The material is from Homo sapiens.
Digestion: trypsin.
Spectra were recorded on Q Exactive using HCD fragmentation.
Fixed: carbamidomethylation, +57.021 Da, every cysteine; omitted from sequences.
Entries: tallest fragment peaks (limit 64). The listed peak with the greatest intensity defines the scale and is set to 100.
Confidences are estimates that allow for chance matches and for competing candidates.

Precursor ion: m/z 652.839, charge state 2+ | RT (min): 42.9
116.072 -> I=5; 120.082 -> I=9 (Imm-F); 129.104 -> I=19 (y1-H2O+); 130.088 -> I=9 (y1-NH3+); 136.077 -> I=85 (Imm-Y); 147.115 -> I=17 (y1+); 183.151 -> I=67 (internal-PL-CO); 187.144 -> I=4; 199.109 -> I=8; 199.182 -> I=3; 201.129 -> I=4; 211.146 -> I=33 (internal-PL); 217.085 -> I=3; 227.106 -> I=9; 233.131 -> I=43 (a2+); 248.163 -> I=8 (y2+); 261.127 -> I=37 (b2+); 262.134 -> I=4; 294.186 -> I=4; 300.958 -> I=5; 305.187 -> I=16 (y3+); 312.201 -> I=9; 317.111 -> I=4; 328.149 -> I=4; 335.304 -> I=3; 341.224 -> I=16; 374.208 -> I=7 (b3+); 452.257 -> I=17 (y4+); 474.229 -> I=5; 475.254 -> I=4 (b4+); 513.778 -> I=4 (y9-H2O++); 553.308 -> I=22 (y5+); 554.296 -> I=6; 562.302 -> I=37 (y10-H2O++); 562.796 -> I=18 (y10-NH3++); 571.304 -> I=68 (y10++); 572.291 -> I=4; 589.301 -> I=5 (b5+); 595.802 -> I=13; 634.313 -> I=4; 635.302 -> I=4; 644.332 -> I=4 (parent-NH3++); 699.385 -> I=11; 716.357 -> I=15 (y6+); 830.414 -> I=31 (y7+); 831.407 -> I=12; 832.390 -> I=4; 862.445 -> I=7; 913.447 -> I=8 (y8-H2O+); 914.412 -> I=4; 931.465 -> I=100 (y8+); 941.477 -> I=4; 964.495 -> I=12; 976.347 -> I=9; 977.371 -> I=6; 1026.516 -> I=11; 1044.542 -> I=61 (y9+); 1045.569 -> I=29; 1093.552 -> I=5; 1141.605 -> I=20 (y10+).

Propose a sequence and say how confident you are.
YPLTNYTFGTK
How sure: 99%